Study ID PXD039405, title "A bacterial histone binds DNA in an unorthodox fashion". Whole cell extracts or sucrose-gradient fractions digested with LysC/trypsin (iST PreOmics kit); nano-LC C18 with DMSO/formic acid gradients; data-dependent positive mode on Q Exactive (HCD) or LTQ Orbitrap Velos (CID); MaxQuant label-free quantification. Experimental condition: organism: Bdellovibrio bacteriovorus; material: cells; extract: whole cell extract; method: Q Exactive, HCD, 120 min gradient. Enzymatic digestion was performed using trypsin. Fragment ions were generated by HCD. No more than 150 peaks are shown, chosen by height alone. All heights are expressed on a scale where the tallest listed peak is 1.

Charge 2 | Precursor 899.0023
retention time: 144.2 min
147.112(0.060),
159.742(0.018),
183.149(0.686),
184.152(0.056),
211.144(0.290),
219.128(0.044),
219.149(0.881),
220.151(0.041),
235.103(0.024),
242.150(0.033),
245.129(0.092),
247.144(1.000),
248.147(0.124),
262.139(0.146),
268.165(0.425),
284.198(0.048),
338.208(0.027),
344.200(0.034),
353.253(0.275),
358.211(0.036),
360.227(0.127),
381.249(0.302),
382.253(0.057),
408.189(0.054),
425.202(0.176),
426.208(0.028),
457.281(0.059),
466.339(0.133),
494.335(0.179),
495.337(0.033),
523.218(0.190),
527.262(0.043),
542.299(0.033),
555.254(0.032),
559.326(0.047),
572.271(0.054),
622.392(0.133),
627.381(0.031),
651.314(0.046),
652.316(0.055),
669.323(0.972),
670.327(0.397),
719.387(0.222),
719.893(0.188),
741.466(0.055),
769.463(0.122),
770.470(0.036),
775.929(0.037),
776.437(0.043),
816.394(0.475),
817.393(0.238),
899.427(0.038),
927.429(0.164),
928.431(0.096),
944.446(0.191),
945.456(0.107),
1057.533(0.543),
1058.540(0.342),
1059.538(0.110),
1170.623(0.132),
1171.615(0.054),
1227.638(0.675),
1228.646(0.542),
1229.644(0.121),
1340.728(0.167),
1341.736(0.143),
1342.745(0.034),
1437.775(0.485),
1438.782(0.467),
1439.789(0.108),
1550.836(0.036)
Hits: {"FVLPIGILQFPFYDK": 0.99}
Mods: none | Chemical formula: C92H133N17O20 | Cleavages seen: 13 of 14 | Organism: Bdellovibrio bacteriovorus
Peak labels:
| m/z | ion |
|---|---|
| 147.11 | y1 |
| 183.15 | int. LP-CO |
| 184.15 | int. LP-CO iso1 |
| 211.14 | int. LP |
| 219.15 | a2 |
| 220.15 | a2 iso1 |
| 242.15 | int. LQ |
| 245.13 | int. FP |
| 247.14 | b2 |
| 248.15 | b2 iso1 |
| 262.14 | y2 |
| 268.17 | int. PIG |
| 284.20 | int. IGI |
| 360.23 | b3 |
| 381.25 | int. LPIG |
| 382.25 | int. LPIG iso1 |
| 408.19 | int. PFY |
| 425.20 | y3 |
| 426.21 | y3 iso1 |
| 457.28 | b4 |
| 494.34 | int. PIGIL |
| 495.34 | int. PIGIL iso1 |
| 523.22 | int. PFYD |
| 572.27 | y4 |
| 622.39 | int. PIGILQ |
| 627.38 | b6 |
| 651.31 | y5-H2O |
| 669.32 | y5 |
| 670.33 | y5 iso1 |
| 719.39 | y12++ |
| 719.89 | y12++ iso1 |
| 775.93 | y13++ |
| 776.44 | y13++ iso1 |
| 816.39 | y6 |
| 817.39 | y6 iso1 |
| 927.43 | y7-NH3 |
| 928.43 | y7-NH3 iso1 |
| 944.45 | y7 |
| 945.46 | y7 iso1 |
| 1057.53 | y8 |
| 1058.54 | y8 iso1 |
| 1059.54 | y8 iso2 |
| 1170.62 | y9 |
| 1227.64 | y10 |
| 1228.65 | y10 iso1 |
| 1229.64 | y10 iso2 |
| 1340.73 | y11 |
| 1341.74 | y11 iso1 |
| 1342.75 | y11 iso2 |
| 1437.78 | y12 |
| 1438.78 | y12 iso1 |
| 1439.79 | y12 iso2 |